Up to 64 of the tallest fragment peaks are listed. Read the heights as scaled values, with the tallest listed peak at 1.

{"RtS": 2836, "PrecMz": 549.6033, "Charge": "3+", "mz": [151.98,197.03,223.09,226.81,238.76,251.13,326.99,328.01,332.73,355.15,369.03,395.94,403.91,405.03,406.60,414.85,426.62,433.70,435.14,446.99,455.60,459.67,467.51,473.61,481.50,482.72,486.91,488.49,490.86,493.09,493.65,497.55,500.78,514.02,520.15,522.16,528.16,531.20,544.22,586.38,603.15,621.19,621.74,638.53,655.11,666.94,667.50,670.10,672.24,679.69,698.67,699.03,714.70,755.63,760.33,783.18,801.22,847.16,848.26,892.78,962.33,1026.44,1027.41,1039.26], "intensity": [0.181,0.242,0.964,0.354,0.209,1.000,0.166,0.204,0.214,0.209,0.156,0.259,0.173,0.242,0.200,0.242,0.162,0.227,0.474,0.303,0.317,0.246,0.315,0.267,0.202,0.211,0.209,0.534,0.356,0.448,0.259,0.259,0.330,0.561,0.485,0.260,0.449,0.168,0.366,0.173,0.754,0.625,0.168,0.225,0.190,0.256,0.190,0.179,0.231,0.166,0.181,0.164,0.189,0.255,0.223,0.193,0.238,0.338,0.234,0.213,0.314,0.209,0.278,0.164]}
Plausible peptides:
  HIGPDTPEQQHM(ox)LK (confident, 99%)
Molecular formula: C70H111N21O23S
Mass error: -0.1 ppm
Explained intensity: 34%
Cleavages seen: 9 of 13
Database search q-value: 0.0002
Neutral mass: 1645.788 Da
Fragment ions:
251.13 → b2
223.09 → a2
621.19 → b6
514.02 → y8^2
488.49 → b9^2
520.15 → b5
544.22 → y4
500.78 → b13^3
755.63 → y13^2
405.03 → b4
672.24 → y5
1026.44 → y8
698.67 → y12^2
670.10 → y11^2
621.74 → y10^2

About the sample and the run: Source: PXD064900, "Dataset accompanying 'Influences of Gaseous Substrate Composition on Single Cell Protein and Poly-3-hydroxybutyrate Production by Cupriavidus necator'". In terms of species, the sample is from Cupriavidus necator H16. Sample details: strain: H16 (ATCC 17699); material: cell pellet; medium: defined minimal medium DSM 55 modified. The protease here was trypsin. Acquisition was done on Orbitrap Fusion Lumos. The fragment scans are low resolution (about ±0.5 m/z).